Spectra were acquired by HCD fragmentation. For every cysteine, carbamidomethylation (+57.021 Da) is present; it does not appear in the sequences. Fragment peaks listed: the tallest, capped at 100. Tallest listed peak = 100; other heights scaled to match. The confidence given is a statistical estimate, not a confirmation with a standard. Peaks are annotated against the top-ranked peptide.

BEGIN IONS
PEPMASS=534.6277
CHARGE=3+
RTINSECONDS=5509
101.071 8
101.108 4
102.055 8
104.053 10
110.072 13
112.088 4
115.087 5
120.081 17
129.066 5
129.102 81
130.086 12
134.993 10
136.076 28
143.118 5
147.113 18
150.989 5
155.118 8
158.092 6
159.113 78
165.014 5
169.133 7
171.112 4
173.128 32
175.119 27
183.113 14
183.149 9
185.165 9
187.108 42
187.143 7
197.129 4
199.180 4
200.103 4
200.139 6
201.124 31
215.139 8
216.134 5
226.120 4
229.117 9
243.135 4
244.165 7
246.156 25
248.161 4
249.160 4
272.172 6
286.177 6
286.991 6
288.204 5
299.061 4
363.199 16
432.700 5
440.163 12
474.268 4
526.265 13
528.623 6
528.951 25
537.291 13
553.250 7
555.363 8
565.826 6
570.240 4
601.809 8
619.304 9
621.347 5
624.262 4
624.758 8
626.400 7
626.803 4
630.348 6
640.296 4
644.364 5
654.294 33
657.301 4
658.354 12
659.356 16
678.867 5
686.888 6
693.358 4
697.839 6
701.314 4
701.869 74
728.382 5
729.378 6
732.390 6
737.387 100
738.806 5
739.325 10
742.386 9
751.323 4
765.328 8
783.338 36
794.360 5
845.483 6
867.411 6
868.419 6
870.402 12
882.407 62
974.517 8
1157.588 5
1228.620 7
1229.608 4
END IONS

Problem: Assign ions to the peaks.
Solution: a1+ at 101.108 | imm. E at 102.055 | imm. R-NH3 at 112.088 | y1-NH3+ at 158.092 | y1+ at 175.119 | b2-NH3+ at 183.113 | b2+ at 200.139 | y2+ at 246.156 | y4+ at 474.268 | prec-H2O+++ at 528.623 | prec-NH3+++ at 528.951 | y9++ at 537.291 | y10++ at 601.809 | y11++ at 658.354 | b12++ at 678.867 | y12-NH3++ at 693.358 | y12++ at 701.869 | y13-H2O++ at 728.382 | y13++ at 737.387 | y6-NH3+ at 742.386

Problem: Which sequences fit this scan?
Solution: KASLENSLREVEAR (confidence 99%)

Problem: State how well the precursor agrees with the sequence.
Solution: With a calculated m/z of 534.6250, the error comes to +5.0 ppm.

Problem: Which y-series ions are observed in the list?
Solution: y1, y2, y4, y9, y10, y11, y12 and y13.

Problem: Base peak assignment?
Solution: The peak at m/z 737.387 is y13++: the last 13 residues (ASLENSLREVEAR), charge 2+.

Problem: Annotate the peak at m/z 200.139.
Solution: The signal at m/z 200.139 is annotated b2+: the first 2 residues (KA), charge 1+.